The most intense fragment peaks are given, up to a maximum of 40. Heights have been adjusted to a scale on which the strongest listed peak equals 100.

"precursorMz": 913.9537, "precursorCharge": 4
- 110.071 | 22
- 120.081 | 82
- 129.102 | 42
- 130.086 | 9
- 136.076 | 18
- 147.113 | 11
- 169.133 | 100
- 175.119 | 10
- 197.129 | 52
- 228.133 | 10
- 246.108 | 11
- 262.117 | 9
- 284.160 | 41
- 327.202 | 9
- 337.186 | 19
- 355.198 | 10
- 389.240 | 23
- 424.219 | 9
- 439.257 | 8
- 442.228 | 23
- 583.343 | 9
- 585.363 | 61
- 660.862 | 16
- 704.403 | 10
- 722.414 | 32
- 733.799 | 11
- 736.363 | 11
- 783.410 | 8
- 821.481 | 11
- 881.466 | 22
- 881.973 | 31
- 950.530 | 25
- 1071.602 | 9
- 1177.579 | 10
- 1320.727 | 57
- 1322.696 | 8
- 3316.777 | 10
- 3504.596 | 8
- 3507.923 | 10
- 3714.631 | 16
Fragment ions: 110.07 immonium H | 120.08 immonium F | 129.10 y_1-H2O | 130.09 y_1-NH3 | 147.11 y_1 | 169.13 int VP-CO | 197.13 int VP | 228.13 int GLG | 246.11 int SAS | 262.12 int FN | 284.16 int PVS | 327.20 int GLGV | 355.20 int PVSA | 389.24 y_3 | 439.26 int PVLE | 442.23 int PVSAS | 585.36 y_5 | 660.86 y_12^2+ | 704.40 y_6-H2O | 722.41 y_6 | 783.41 y_15^2+ | 821.48 y_7 | 881.47 y_17^2+ | 881.97 y_17^2+ iso1 | 950.53 y_8 | 1320.73 y_12
ID: GAGFNQNN(deam)GAGSENFGLGVVPVSASPSSVEVHPVLEK (prob. 0.50); GAGFNQN(deam)NGAGSENFGLGVVPVSASPSSVEVHPVLEK (prob. 0.10); GAGFN(deam)QNNGAGSENFGLGVVPVSASPSSVEVHPVLEK (prob. 0.10); GAGFNQNNGAGSEN(deam)FGLGVVPVSASPSSVEVHPVLEK (prob. 0.10); none of these (prob. 0.20)

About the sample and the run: Source species: Homo sapiens. Digestion of the proteins employed trypsin. Peptides were fragmented with HCD.